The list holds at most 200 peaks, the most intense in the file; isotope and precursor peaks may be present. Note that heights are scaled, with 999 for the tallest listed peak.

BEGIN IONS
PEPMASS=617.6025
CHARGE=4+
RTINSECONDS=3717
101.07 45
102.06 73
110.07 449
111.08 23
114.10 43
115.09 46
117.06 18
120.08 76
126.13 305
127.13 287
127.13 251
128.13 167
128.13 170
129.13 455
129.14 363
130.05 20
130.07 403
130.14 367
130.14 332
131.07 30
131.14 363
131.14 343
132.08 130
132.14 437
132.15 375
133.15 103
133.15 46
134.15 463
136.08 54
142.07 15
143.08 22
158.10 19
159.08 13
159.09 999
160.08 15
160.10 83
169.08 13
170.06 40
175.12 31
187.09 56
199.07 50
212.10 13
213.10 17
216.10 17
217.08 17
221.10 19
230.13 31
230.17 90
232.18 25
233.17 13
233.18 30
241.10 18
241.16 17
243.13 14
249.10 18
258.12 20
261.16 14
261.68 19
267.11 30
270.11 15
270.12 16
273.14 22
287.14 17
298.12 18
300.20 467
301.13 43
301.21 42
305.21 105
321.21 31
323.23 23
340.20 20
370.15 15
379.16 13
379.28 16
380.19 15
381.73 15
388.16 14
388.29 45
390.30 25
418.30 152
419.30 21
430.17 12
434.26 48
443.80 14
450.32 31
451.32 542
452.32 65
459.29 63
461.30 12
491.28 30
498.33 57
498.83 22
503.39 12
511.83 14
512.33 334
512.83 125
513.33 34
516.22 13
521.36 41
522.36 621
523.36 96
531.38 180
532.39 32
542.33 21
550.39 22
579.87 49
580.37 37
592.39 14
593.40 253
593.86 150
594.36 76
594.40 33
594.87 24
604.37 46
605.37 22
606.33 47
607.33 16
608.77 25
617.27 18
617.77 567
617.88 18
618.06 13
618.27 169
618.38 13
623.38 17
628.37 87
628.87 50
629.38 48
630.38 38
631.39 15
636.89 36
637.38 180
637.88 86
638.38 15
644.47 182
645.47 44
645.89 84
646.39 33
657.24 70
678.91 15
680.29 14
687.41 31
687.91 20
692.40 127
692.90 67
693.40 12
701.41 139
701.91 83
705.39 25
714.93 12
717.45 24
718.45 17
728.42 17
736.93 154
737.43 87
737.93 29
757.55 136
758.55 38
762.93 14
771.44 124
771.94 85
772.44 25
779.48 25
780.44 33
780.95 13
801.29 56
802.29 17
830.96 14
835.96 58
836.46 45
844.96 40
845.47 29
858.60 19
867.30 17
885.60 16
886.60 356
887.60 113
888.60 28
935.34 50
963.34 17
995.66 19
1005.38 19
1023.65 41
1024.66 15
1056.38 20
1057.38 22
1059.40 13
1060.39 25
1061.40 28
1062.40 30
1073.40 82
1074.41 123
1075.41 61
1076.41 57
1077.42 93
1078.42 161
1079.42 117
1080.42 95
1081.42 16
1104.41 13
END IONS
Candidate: (+304.21)-LIILEHYSQASEWAAK(+304.21)
Estimated confidence: 0.99
Formula: C102[13C]14H181N23[15N]4O31
Monoisotopic mass: 2466.3768 Da
Precursor error: +1.7 ppm
Protein match: Glucosamine-6-phosphate deaminase 1 (GNPDA1, P46926)
Position in protein: 3-18
Organism: Homo sapiens
Measured neutral mass: 2466.381 Da
Order not shown by the fragments: none
Annotated peaks: 101.07 (immonium Q), 102.06 (immonium E), 110.07 (immonium H), 111.08 (immonium H isotope), 115.09 (int. AA-28), 126.13 (tag reporter), 127.13 (tag reporter), 127.13 (tag reporter), 128.13 (tag reporter), 128.13 (tag reporter), 129.13 (tag reporter), 129.14 (tag reporter), 130.14 (tag reporter), 130.14 (tag reporter), 131.14 (tag reporter), 131.14 (tag reporter), 132.14 (tag reporter), 132.15 (tag reporter), 133.15 (tag reporter), 133.15 (tag reporter), 134.15 (tag reporter), 136.08 (immonium Y), 143.08 (int. AA), 159.08 (int. AS), 159.09 (immonium W), 160.10 (immonium W isotope), 199.07 (int. SE-18), 216.10 (int. SQ), 217.08 (int. SE), 230.13 (int. WA-28), 243.13 (int. LE), 249.10 (int. EH-18), 258.12 (int. WA), 261.68 (y2^2+), 267.11 (int. EH), 273.14 (int. HY-28), 287.14 (int. SQA), 301.13 (int. HY), 305.21 (whole tag), 370.15 (int. HYS-18), 379.16 (int. YSQ), 380.19 (int. LEH), 381.73 (y4-17^2+), 388.16 (int. HYS), 390.30 (a1), 418.30 (b1), 419.30 (b1 isotope), 430.17 (int. EHY), 451.32 (y1), 452.32 (y1 isotope), 503.39 (a2), 512.33 (b6^2+), 512.83 (b6^2+ isotope), 513.33 (b6^2+ 2nd isotope), 516.22 (int. HYSQ), 522.36 (y2), 523.36 (y2 isotope), 531.38 (b2), 532.39 (b2 isotope), 593.40 (y3), 593.86 (b7^2+), 594.36 (b7^2+ isotope), 594.40 (y3 isotope), 594.87 (b7^2+ 2nd isotope), 628.37 (b8-18^2+), 628.87 (b8-18^2+ isotope), 629.38 (b8-18^2+ 2nd isotope), 637.38 (b8^2+), 637.88 (b8^2+ isotope), 638.38 (b8^2+ 2nd isotope), 644.47 (b3), 645.47 (b3 isotope), 692.40 (b9-18^2+), 692.90 (b9-18^2+ isotope), 693.40 (b9-18^2+ 2nd isotope), 701.41 (b9^2+), 701.91 (b9^2+ isotope), 728.42 (b10-17^2+), 736.93 (b10^2+), 737.43 (b10^2+ isotope), 737.93 (b10^2+ 2nd isotope), 757.55 (b4), 758.55 (b4 isotope), 771.44 (b11-18^2+), 771.94 (b11-18^2+ isotope), 772.44 (b11-18^2+ 2nd isotope), 779.48 (y4), 780.44 (b11^2+), 780.95 (b11^2+ isotope), 835.96 (b12-18^2+), 836.46 (b12-18^2+ isotope), 844.96 (b12^2+), 845.47 (b12^2+ isotope), 858.60 (a5), 886.60 (b5), 887.60 (b5 isotope), 888.60 (b5 2nd isotope), 995.66 (a6), 1023.65 (b6), 1024.66 (b6 isotope)

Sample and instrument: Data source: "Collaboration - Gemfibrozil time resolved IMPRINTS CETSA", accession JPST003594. The biological source of the sample is Homo sapiens. Time-resolved IMPRINTS-CETSA (thermal shift proteomics) study of PC3 prostate cancer cells treated with 1 mM gemfibrozil, to find proteins whose thermal stability changes over time after treatment. DMSO control and four treatment times (30 min, 2 h, 6 h, 12 h) in three biological replicates were TMT16-multiplexed per heating temperature and fractionated before LC-MS. The sample: strain: PC3; fraction: 18. The digesting enzyme was trypsin. Spectra from Q Exactive, fragmentation method HCD.